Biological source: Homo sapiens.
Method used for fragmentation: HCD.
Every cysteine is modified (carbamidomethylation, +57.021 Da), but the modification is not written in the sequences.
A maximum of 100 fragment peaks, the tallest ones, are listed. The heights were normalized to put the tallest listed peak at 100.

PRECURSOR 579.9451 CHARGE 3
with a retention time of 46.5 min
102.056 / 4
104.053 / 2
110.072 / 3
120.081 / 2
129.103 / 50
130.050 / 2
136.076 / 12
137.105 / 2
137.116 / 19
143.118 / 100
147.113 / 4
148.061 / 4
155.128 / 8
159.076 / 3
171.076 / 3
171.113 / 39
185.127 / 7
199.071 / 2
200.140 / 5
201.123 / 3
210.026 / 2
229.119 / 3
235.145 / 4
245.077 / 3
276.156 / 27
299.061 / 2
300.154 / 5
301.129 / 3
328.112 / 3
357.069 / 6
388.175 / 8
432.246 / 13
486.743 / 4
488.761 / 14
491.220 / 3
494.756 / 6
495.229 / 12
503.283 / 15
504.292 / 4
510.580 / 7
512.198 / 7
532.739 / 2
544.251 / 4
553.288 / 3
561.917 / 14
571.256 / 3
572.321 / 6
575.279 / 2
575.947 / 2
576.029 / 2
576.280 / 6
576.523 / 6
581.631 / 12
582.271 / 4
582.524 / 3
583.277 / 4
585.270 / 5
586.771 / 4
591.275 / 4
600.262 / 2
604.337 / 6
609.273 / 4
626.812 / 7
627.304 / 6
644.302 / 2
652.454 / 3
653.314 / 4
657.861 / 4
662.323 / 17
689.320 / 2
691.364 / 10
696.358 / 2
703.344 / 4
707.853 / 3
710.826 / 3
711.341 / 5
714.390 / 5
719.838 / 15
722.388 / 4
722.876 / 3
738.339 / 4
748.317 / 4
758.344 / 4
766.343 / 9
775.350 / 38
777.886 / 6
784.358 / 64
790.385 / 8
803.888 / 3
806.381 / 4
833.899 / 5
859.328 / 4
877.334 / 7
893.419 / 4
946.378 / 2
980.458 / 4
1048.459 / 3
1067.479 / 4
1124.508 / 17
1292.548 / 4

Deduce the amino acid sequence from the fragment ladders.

From precursor m/z 579.9451 and charge 3+, the neutral mass comes to 1736.813 Da.

y-ion series, C-terminus onward, starting at 19.018 (water plus a proton):
y1 148.061: +129.043 = E
y2 276.156: +128.095 = K
y? 432.246: +156.090 = maybe R, or G + V; order not shown
y? 503.283: +71.037 = A
y? 604.337: +101.054 = T
y? 691.364: +87.027 = S
y? 806.381: +115.017 = D
y? 893.419: +87.038 = S
y? 980.458: +87.039 = S
y? 1067.479: +87.021 = S
y? 1124.508: +57.029 = G
Mass difference, last y ion to MH+: 613.31 = an open gap

b series read N-terminus first; origin at a proton (1.007):
b2 171.113: +170.106 = maybe A + V, or G + L/I; order not shown
b3 300.154: +129.041 = E

From b 300.154, y 1124.508 and the neutral mass: 314.17 = maybe K + W; order not shown

Together the steps give (170.106 Da)E(314.17 Da)GSSSDSTA(156.090 Da)KE, with each open stretch written as its mass.

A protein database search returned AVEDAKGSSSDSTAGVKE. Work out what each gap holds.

AV accounts for the 170.106 gap (calc. 170.106).
DAK accounts for the 314.17 gap (calc. 314.159).
GV accounts for the 156.090 gap (calc. 156.090).
Whole peptide: calculated 1736.806 Da, measured 1736.813.

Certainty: 0.99
Fragment matches: a2 143.12, y16²⁺ 784.36, b2 171.11, y16-H2O²⁺ 775.35, y2 276.16, y14²⁺ 662.32, y12 1124.51, y5 503.28, y15²⁺ 719.84, y4 432.25, y7 691.36, y13²⁺ 626.81, y6 604.34, b3 300.15, y17²⁺ 833.90, internal-AK 200.14, y10 980.46, imm. E 102.06, y9 893.42, y11 1067.48, y8 806.38, b13-H2O²⁺ 609.27, y1 148.06, internal-ED 245.08, internal-VE-CO 201.12, y15-H2O²⁺ 710.83, internal-VE 229.12, y1-H2O 130.05